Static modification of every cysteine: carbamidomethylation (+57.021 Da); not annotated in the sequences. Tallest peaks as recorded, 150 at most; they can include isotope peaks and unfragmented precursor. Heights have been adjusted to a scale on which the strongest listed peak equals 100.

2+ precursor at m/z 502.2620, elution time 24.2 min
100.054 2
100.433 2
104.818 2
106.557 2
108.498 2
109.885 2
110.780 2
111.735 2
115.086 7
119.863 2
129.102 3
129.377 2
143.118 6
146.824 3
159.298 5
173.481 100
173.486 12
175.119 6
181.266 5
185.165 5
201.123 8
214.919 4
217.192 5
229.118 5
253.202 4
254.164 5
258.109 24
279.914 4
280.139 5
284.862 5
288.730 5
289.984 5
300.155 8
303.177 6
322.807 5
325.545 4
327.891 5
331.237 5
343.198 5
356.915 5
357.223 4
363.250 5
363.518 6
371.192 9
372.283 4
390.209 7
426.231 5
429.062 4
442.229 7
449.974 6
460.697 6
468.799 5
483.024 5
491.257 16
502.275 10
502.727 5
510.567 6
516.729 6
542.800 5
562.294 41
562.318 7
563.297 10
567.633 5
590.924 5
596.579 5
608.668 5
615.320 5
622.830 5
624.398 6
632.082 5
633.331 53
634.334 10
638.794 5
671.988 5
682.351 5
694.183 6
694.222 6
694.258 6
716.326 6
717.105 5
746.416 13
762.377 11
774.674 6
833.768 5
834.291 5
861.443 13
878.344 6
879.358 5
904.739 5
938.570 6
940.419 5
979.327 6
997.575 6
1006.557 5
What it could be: {"AADLAATSQR": "99%"}
Calculated mass: 1002.5094 Da
Precursor error: +0.0 ppm
Backbone bonds with an ion: 8 of 9
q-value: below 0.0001
Protein's organism: Chlamydomonas reinhardtii
Order taken from the database: none
Identified fragments:
m/z 175.119: y1
m/z 303.177: y2
m/z 390.209: y3
m/z 491.257: y4
m/z 562.294: y5
m/z 633.331: y6
m/z 746.416: y7
m/z 861.443: y8
m/z 258.109: b3
m/z 371.192: b4
m/z 442.229: b5
m/z 615.320: y6-H2O
m/z 115.086: a2
m/z 343.198: a4
m/z 300.155: internal ADL
m/z 563.297: y5 iso1
m/z 634.334: y6 iso1

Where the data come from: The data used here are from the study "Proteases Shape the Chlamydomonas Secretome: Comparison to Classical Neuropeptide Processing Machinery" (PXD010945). In terms of species, the sample is from Chlamydomonas reinhardtii. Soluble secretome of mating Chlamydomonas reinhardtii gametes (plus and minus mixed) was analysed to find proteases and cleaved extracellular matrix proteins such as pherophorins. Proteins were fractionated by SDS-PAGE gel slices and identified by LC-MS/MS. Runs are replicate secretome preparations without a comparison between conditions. Sample conditions: material: soluble secretome of mating gametes; extract: SDS-PAGE gel slice, tryptic digest. enzyme=trypsin. Instrument: Orbitrap Fusion; fragmentation: HCD.